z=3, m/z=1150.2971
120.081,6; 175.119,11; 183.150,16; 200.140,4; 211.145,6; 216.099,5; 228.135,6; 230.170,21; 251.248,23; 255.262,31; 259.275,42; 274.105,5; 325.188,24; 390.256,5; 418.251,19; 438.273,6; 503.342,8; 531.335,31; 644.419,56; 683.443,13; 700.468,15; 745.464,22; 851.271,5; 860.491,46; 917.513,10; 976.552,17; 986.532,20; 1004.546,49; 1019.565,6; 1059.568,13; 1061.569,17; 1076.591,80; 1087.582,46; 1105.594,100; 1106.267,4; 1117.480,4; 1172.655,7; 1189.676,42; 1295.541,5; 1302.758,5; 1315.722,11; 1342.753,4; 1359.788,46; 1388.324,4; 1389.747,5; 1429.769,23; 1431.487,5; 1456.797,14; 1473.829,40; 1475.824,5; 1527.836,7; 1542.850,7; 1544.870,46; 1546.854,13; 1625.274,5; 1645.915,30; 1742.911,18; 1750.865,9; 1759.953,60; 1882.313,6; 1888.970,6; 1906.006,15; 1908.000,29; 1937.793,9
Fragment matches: y(1) 175.119, y(4) 700.468, y(7) 1019.565, y(8) 1076.591, y(9) 1189.676, y(10) 1302.758, y(11) 1359.788, y(12) 1473.829, y(13) 1544.870, y(14) 1645.915, y(15) 1759.953, y(20)^2 1172.655, b(2) 418.251, b(3) 531.335, b(4) 644.419, b(5) 745.464, b(6) 860.491, b(7) 917.513, b(8) 1004.546, b(9) 1105.594, b(11) 1315.722, b(12) 1429.769, b(13) 1542.850, y(4)-NH3 683.443, y(8)-NH3 1059.568, y(11)-NH3 1342.753, y(12)-NH3 1456.797, y(13)-NH3 1527.836, y(15)-NH3 1742.911, b(8)-H2O 986.532, b(9)-H2O 1087.582, a(2) 390.256, a(3) 503.342, a(8) 976.552, internal PI-CO 183.150, internal IN-CO 200.140, internal PI 211.145, internal NT 216.099, internal IN 228.135, internal TDG 274.105, internal PIN 325.188, internal PINL 438.273, immonium F 120.081, cleaved tag 230.170
Candidate peptides:
1. [TMT6plex]-STLITDGSTPINLFNTANGLIGGMMPAK[TMT6plex]R (0.99)
PTMs: a TMT 6/10/11-plex tag on the N-terminus and a TMT 6/10/11-plex tag on K28
Elemental formula: C145[13C]8H256N38[15N]2O45S2
Calculated monoisotopic mass: 3447.8624 Da
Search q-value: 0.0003
Order taken from the database: S1-T2, P10-I11, G23-M25, P26-K28

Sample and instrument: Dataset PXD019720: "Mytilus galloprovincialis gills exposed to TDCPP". The sample was obtained from Mytilus galloprovincialis. Sample conditions: run type: fraction series; material: gills; mixed conditions: control, solvent control (acetone) and TDCPP 10 µg/L at 7 and 28 days; extract: high pH reversed-phase peptide fraction; fraction: fraction 8. Proteins were cut into peptides with trypsin. Data acquired on LTQ Orbitrap Elite.